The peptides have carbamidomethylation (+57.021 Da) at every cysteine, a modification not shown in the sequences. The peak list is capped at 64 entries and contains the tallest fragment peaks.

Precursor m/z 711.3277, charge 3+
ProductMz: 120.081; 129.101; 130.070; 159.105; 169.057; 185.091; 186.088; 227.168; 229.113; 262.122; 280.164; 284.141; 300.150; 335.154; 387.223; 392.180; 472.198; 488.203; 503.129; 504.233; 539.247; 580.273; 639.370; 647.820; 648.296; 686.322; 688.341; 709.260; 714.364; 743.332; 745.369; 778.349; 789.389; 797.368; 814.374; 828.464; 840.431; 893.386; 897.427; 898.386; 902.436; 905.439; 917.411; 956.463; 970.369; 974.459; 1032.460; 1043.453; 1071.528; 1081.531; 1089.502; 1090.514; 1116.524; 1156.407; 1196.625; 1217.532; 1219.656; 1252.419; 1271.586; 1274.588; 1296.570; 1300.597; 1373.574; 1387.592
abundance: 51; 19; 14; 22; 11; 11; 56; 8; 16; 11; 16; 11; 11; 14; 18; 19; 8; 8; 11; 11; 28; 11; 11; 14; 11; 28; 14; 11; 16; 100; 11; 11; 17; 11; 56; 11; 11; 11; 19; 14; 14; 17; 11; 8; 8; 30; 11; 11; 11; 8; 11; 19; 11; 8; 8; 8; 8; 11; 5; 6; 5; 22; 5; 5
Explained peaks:
335.154  y2
539.247  y4
743.332  y6
814.374  y7
1043.453  y9
1271.586  y11
186.088  b2
974.459  b8
1089.502  b9
797.368  b14^2+
898.386  y8-NH3
169.057  b2-NH3
956.463  b8-H2O
1300.597  b11-H2O
686.322  b12-H2O^2+
120.081  F immonium
Best match: GQFYDHLLDQTAGFFGCR
Confidence in the match: probable
Also possible: -
Mods: only the fixed ones; Molecular formula: C96H134N26O28S; Monoisotopic mass: 2130.9582 Da; Intensity explained: 45%; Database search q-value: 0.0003; Observed mass: 2130.961 Da; Residues whose order the peaks leave open: G1-Q2, F3-L7, Q10-T11, G13-F14, F15-G16, C17-R18

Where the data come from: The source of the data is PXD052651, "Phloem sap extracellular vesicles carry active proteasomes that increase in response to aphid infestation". The biological source of the sample is Cucumis melo var. momordica. Sample conditions: material: phloem sap extracellular vesicles. The protein sample was treated with trypsin for digestion. Instrument | TripleTOF 5600.